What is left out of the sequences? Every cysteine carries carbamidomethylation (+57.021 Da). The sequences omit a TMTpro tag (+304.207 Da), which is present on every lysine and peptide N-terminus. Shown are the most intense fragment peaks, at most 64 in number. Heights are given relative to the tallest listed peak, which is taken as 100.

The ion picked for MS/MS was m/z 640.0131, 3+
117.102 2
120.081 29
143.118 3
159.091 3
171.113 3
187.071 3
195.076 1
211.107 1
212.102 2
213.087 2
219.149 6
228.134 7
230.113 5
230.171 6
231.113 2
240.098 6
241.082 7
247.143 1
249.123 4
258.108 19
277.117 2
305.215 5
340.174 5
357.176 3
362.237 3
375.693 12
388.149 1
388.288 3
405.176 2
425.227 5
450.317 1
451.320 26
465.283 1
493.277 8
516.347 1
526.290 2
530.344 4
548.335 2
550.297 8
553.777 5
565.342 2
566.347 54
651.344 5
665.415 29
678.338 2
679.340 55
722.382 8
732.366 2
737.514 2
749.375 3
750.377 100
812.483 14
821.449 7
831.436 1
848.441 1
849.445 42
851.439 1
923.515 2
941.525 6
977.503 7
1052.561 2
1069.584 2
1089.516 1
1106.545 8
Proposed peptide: GMGEAVQEFVDK, almost certain
Mods: only the fixed ones | Monoisotopic mass: 1917.0163 Da | Error: +0.6 ppm | Intensity explained: 87% | Species: Homo sapiens
Marked peaks:
- 120.08: Imm-F
- 143.12: internal-AV-28
- 171.11: internal-AV
- 187.07: internal-GE
- 219.15: internal-FV-28
- 228.13: internal-VQ
- 230.11: internal-QE-28
- 240.10: internal-QE-18
- 247.14: internal-FV
- 249.12: internal-EF-28
- 258.11: internal-QE
- 277.12: internal-EF
- 305.22: tag ion
- 357.18: internal-VQE
- 362.24: b1
- 405.18: internal-QEF
- 451.32: y1
- 465.28: a2
- 493.28: b2
- 526.29: y6-18^2
- 548.34: y2-18
- 550.30: b3
- 566.35: y2
- 651.34: a4
- 665.42: y3
- 679.34: b4
- 722.38: a5
- 732.37: b5-18
- 750.38: b5
- 812.48: y4
- 821.45: a6
- 831.44: b6-18
- 849.45: b6
- 923.52: y5-18
- 941.53: y5
- 977.50: b7
- 1052.56: y6-17
- 1069.58: y6
- 1089.52: b8-17
- 1106.55: b8

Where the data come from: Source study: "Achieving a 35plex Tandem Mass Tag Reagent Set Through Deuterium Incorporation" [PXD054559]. The sample comes from Homo sapiens. Conditions of this sample: material: cells. Digestion: trypsin. Fragmentation was done with HCD.